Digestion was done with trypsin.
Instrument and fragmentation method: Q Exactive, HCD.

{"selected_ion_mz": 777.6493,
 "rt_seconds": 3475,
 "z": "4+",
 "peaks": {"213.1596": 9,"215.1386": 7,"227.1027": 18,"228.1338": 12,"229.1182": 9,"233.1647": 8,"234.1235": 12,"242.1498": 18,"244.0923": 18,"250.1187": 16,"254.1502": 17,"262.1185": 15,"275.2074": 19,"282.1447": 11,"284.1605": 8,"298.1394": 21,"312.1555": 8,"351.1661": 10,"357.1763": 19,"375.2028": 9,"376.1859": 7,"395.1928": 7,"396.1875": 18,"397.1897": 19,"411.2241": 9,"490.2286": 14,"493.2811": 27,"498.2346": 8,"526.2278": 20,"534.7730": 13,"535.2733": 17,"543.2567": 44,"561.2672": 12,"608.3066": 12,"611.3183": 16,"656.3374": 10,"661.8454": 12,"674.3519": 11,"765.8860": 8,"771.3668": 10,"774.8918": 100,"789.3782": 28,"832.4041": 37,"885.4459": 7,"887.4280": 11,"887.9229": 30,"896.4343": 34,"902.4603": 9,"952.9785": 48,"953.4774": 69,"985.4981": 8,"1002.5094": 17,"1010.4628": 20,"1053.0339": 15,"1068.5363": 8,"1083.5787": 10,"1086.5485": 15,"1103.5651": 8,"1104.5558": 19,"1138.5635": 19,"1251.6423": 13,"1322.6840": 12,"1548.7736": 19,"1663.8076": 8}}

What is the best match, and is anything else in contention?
{"EGINFIDITTVLQDPEALKEC(cam)IDSMKK": 0.99}

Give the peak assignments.
m/z 774.8918: y13(2+)
m/z 953.4774: y16(2+)+i
m/z 952.9785: y16(2+)
m/z 543.2567: b5-H2O
m/z 832.4041: y14(2+)
m/z 896.4343: y15(2+)
m/z 887.9229: y15-NH3(2+)
m/z 789.3782: b7
m/z 493.2811: y4
m/z 298.1394: internal-PEA
m/z 1010.4628: y8
m/z 1138.5635: y9
m/z 357.1763: internal-LQD
m/z 1104.5558: b10
m/z 275.2074: y2
m/z 1548.7736: y13
m/z 242.1498: internal-LQ
m/z 244.0923: internal-QD
m/z 227.1027: internal-PE
m/z 396.1875: b4-H2O
m/z 1002.5094: y17(2+)
m/z 1086.5485: b10-H2O
m/z 262.1185: internal-NF
m/z 1053.0339: y18(2+)
m/z 490.2286: internal-NFID
m/z 1251.6423: y10
m/z 608.3066: y5
m/z 234.1235: internal-NF-CO
m/z 661.8454: y11(2+)
m/z 228.1338: internal-IN
m/z 1322.6840: y11
m/z 561.2672: b5
m/z 887.4280: y15-H2O(2+)
m/z 282.1447: b3-H2O
m/z 674.3519: b6
m/z 656.3374: b6-H2O
m/z 771.3668: b7-H2O
m/z 902.4603: b8
m/z 375.2028: internal-INF
m/z 411.2241: internal-PEAL
m/z 213.1596: internal-VL
m/z 229.1182: internal-ID
m/z 985.4981: b9-H2O
m/z 1663.8076: y14
m/z 1103.5651: y19(2+)
m/z 765.8860: y13-H2O(2+)
m/z 376.1859: internal-FID
m/z 215.1386: internal-IT

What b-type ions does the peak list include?
b5, b6, b7, b8 and b10.

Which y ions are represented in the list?
y2, y4, y5, y8, y9, y10, y11, y13, y14, y15, y16, y17, y18 and y19.

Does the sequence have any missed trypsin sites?
No cut occurred after K19 and K26, so the count is 2.